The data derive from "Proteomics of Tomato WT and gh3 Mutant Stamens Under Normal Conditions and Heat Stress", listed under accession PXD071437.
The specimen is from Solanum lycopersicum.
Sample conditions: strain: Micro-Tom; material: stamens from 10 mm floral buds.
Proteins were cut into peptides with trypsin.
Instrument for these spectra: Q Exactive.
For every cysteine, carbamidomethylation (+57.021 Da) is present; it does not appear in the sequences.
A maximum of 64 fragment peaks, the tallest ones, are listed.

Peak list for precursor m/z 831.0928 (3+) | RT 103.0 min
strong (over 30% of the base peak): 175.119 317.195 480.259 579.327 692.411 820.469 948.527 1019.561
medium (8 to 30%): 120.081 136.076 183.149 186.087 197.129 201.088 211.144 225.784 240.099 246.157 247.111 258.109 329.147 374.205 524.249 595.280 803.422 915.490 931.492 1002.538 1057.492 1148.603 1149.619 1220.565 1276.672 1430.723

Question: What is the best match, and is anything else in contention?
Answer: GQGGIQM[+15.9949]LLTAEQEAQQIVYAAR
Estimated probability: 0.99

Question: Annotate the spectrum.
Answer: 136.08 [imm. Y], 175.12 [y(1)], 186.09 [b(2)], 201.09 [internal AE], 240.10 [internal EQ-H2O], 246.16 [y(2)], 258.11 [internal EQ], 317.20 [y(3)], 329.15 [internal AEQ], 480.26 [y(4)], 524.25 [b(6)-NH3], 579.33 [y(5)], 692.41 [y(6)], 820.47 [y(7)], 931.49 [y(8)-NH3], 948.53 [y(8)], 1002.54 [y(9)-NH3], 1019.56 [y(9)], 1148.60 [y(10)], 1276.67 [y(11)]

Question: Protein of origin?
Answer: V-type proton ATPase subunit G (LOC101247101, A0A3Q7F3V7), residues 6 to 28.

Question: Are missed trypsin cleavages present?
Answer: No missed sites.

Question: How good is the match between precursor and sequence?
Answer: The expected m/z is 831.0918, making the error +1.2 ppm.

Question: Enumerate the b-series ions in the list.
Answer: b2.